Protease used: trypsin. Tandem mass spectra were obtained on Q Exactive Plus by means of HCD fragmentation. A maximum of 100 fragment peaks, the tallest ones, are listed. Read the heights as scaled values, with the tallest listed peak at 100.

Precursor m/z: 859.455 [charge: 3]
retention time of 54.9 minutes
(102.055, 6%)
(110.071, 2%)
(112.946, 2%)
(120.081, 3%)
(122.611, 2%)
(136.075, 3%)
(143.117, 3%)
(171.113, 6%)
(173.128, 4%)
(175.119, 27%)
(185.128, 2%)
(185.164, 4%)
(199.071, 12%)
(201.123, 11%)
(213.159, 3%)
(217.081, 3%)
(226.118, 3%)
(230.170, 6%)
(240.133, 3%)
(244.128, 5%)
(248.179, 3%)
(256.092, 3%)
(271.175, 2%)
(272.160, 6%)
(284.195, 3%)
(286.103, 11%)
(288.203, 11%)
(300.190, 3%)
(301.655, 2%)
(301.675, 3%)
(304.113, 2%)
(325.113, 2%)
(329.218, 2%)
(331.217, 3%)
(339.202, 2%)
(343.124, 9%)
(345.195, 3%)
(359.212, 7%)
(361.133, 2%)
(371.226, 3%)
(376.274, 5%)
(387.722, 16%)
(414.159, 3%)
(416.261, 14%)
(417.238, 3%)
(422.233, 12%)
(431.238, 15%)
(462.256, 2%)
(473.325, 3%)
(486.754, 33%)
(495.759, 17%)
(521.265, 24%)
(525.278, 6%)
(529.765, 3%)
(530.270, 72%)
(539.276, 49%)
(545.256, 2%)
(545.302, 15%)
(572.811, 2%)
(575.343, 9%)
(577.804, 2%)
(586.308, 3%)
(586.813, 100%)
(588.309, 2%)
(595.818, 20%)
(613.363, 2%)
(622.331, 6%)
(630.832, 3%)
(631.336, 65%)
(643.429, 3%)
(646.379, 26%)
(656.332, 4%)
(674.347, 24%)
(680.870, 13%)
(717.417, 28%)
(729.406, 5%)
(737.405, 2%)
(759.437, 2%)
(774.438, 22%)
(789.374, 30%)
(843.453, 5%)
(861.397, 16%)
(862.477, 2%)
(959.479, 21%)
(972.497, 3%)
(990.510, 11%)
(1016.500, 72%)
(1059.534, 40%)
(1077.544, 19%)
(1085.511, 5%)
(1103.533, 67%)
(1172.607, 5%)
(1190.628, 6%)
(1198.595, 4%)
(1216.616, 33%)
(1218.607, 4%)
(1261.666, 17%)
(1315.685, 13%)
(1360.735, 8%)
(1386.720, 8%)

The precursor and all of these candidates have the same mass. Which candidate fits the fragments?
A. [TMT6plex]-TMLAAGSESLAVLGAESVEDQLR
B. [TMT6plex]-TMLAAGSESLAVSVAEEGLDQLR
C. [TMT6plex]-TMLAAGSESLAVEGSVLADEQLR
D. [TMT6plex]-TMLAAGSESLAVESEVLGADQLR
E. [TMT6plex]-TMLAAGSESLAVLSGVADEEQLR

Answer: E ([TMT6plex]-TMLAAGSESLAVLSGVADEEQLR).

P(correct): 99%
Fragment ions:
175.119 → y1
288.203 → y2
416.261 → y3
545.302 → y4
674.347 → y5
789.374 → y6
959.479 → y8
1016.500 → y9
1103.533 → y10
1216.616 → y11
1315.685 → y12
1386.720 → y13
331.217 → b1
462.256 → b2
575.343 → b3
646.379 → b4
717.417 → b5
774.438 → b6
990.510 → b8
1077.544 → b9
1190.628 → b10
1261.666 → b11
1360.735 → b12
271.175 → y2-NH3
656.332 → y5-H2O
1198.595 → y11-H2O
843.453 → b7-H2O
972.497 → b8-H2O
1059.534 → b9-H2O
1172.607 → b10-H2O
143.117 → internal AV-CO
171.113 → internal AV
173.128 → internal SL-CO
185.128 → internal LA
185.164 → internal VL-CO
199.071 → internal SE-H2O
201.123 → internal SL
213.159 → internal VL
217.081 → internal SE
226.118 → internal SGV-H2O
244.128 → internal SGV
272.160 → internal SLA
284.195 → internal LAV
286.103 → internal SES-H2O
300.190 → internal VLS
304.113 → internal SES
361.133 → internal GSES
371.226 → internal SLAV
102.055 → Imm-E
230.170 → whole tag